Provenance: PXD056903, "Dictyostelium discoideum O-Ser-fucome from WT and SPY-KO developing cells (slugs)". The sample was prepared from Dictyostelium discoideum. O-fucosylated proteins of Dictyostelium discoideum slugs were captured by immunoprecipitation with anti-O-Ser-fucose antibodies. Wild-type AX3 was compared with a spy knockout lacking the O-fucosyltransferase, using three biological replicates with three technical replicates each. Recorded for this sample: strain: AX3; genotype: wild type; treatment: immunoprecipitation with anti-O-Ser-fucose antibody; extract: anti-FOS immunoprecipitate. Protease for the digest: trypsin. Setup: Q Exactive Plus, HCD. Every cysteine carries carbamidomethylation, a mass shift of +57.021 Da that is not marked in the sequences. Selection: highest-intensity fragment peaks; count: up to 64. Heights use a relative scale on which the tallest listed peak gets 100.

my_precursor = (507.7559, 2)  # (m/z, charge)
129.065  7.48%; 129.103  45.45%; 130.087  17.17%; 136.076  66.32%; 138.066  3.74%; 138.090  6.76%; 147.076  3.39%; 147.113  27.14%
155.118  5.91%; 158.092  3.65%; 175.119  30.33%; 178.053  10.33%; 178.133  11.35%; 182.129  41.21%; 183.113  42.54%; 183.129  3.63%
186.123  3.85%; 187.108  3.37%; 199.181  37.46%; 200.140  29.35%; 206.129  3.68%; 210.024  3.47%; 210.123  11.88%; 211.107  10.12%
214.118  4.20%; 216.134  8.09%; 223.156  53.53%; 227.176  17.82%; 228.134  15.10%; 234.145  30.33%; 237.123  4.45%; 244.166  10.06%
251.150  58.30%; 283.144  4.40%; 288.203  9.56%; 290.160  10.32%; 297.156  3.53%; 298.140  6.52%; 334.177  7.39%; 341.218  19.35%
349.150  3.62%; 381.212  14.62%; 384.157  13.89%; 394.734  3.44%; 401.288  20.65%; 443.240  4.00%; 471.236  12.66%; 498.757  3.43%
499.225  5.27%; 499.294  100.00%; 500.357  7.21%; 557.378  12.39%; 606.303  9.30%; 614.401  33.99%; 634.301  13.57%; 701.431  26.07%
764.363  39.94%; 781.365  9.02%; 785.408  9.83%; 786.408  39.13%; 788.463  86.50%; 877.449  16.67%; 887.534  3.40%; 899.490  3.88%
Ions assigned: 147.113 [y1 +K] | 234.145 [y2 +S] | 381.212 [y3 +F] | 764.363 [y6 +GYY] | 877.449 [y7 +L] | 251.150 [b2 +HL] | 471.236 [b4 +GY] | 634.301 [b5 +Y] | 781.365 [b6 +F] | 129.103 [y1-H2O] | 130.087 [y1-NH3] | 216.134 [y2-H2O] | 290.160 [b3-H2O] | 223.156 [a2] | 443.240 [a4] | 606.303 [a5] | 498.757 [prec-H2O^2] | 334.177 [int LGY] | 384.157 [int GYY] | 136.076 [imm(Y)]
Sequence: HLGYYFSK (almost certain)
Modified residues: none; Mass error: +0.2 ppm; Protein match: Calcium-binding protein P (cbpP, P35085); Measured neutral mass: 1013.497 Da